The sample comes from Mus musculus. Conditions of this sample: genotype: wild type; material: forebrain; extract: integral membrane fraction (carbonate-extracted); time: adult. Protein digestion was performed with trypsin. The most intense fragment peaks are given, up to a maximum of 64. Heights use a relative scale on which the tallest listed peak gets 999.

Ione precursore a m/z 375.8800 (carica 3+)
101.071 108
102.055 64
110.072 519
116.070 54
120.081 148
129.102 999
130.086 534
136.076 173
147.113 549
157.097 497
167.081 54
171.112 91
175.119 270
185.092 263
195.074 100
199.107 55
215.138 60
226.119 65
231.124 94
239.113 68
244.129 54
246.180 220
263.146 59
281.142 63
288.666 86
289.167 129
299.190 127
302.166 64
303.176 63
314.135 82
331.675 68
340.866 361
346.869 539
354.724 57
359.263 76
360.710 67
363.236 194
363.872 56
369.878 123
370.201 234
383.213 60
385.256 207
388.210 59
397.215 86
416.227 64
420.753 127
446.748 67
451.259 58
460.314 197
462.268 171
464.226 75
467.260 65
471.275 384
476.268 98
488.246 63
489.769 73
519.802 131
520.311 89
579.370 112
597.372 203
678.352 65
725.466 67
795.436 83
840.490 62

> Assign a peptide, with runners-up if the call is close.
{"SPTDKHTLVK": "99%"}

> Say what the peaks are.
110.07 (imm. H); 129.10 (y1-H2O); 130.09 (y1-NH3); 147.11 (y1); 157.10 (a2); 167.08 (b2-H2O); 171.11 (int. PT-CO); 185.09 (b2); 199.11 (int. PT); 215.14 (int. TL); 239.11 (int. HT); 244.13 (int. DK); 246.18 (y2); 299.19 (y5++); 314.14 (int. PTD); 346.87 (y9+++); 354.72 (y6-NH3++); 359.26 (y3); 363.24 (y6++); 369.88 (parent-H2O+++); 370.20 (parent-NH3+++); 420.75 (y7++); 460.31 (y4); 462.27 (y8-H2O++); 471.28 (y8++); 519.80 (y9++); 579.37 (y5-H2O); 597.37 (y5); 725.47 (y6); 840.49 (y7)